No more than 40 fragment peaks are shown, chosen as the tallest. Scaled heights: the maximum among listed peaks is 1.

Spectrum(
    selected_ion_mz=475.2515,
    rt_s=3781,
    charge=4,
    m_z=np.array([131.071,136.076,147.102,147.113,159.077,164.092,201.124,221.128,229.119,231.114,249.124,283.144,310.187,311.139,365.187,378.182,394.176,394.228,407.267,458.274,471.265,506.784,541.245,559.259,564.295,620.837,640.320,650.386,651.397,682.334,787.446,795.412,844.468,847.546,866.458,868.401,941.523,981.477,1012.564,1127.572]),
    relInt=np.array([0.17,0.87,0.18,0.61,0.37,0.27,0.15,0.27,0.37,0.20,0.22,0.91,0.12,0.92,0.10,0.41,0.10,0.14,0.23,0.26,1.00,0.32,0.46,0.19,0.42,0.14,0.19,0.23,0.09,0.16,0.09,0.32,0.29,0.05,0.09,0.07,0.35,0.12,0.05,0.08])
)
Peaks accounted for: 136.076 (immonium Y), 147.113 (y1), 201.124 (TV internal), 221.128 (FT-CO internal), 229.119 (ID internal), 231.114 (FT-H2O internal), 249.124 (FT internal), 283.144 (a2), 311.139 (b2), 394.228 (y6 2+), 407.267 (y3), 471.265 (y8 2+), 506.784 (y9 2+), 541.245 (b4-H2O), 559.259 (b4), 564.295 (y10 2+), 620.837 (y11 2+), 640.320 (b5-H2O), 650.386 (y5), 682.334 (PGHKDF internal), 787.446 (y6), 844.468 (y7), 941.523 (y8), 1012.564 (y9), 1127.572 (y10)
Candidate: YFFTVIDAPGHKDFIK, probability 0.99
Mods: none
Chemical formula: C93H132N20O23
Intensity explained: 77%
Bond coverage: 11 of 15
Protein: Elongation factor 1-alpha (PF3D7_1357000, Q8I0P6)
Precursor neutral mass: 1896.977 Da
Order not shown by the fragments: Y1-F2, F3-T4, K12-D13, F14-I15

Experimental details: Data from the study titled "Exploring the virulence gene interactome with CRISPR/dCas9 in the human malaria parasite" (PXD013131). The sample was prepared from Plasmodium falciparum 3D7. The study identifies proteins associated with var virulence gene regulatory elements in Plasmodium falciparum by targeting a tagged, catalytically inactive Cas9 to var promoters or introns, cross-linking, and immunoprecipitating chromatin for label-free proteomics. A non-targeted dCas9 strain served as background control, with replicate immunoprecipitations per strain. Sample conditions: strain: 3D7. Peptides were produced with trypsin as the protease. Measured on Q Exactive HF-X (HCD).